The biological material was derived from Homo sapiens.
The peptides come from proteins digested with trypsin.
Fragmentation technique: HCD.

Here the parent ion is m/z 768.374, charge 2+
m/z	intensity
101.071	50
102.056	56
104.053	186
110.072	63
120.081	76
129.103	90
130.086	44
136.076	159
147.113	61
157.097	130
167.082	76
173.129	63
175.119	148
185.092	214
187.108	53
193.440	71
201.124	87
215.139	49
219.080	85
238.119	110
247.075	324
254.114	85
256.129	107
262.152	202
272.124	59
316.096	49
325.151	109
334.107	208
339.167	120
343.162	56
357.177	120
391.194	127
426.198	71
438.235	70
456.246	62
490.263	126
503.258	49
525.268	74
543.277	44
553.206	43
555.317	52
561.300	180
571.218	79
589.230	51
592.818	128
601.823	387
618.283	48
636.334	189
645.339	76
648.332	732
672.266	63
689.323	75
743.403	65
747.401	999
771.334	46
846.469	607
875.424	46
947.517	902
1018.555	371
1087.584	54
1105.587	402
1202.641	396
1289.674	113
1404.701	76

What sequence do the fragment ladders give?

The precursor at m/z 768.374 with charge 2+ has a neutral mass of 1534.733 Da.

y ions, from the C-terminus, starting at water plus a proton (19.018):
y1 175.119: +156.101 = R
y2 262.152: +87.033 = S
y3 391.194: +129.042 = perhaps E
y4 490.263: +99.069 = V
y5 561.300: +71.037 = A
y6 648.332: +87.032 = S
y7 747.401: +99.069 = V
y8 846.469: +99.068 = V
y9 947.517: +101.048 = T
y10 1018.555: +71.038 = A
y11 1105.587: +87.032 = S
y12 1202.641: +97.054 = P
y13 1289.674: +87.033 = S
y14 1404.701: +115.027 = D
Interval from the last y ion to the full peptide (MH+): 131.04 = M

From the N-terminus, the b series, with one proton (1.007) as its origin:
b2 247.075: +246.068 = a gap that fits D + M (order open)
b3 334.107: +87.032 = S
b? 589.230: +255.123 = an unresolved gap

Sequence with mass gaps: MDSPSATVVSAV[129.042]SR.

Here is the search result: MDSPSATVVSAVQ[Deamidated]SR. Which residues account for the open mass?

Q[Deamidated] accounts for the 129.042 gap (calc. 129.043).
Total: 1534.730 Da calculated, 1534.733 Da from the precursor.

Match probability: 99%
Assigned peaks: [(104.053, "imm. M"), (157.097, "internal SP-28"), (167.082, "internal SP-18"), (173.129, "internal TV-28"), (175.119, "y1"), (185.092, "internal SP"), (187.108, "internal VS"), (201.124, "internal TV"), (219.080, "a2"), (238.119, "internal PSA-18"), (247.075, "b2"), (254.114, "internal SPS-18"), (256.129, "internal PSA"), (262.152, "y2"), (272.124, "internal SPS"), (316.096, "b3-18"), (334.107, "b3"), (343.162, "internal SPSA"), (357.177, "internal PSAT"), (391.194, "y3"), (456.246, "internal PSATV"), (490.263, "y4"), (555.317, "internal PSATVV"), (561.300, "y5"), (571.218, "b6-18"), (589.230, "b6"), (592.818, "y12-18^2+"), (601.823, "y12^2+"), (636.334, "y13-18^2+"), (645.339, "y13^2+"), (648.332, "y6"), (672.266, "b7-18"), (747.401, "y7"), (771.334, "b8-18"), (846.469, "y8"), (947.517, "y9"), (1018.555, "y10"), (1087.584, "y11-18"), (1105.587, "y11"), (1202.641, "y12"), (1289.674, "y13"), (1404.701, "y14")]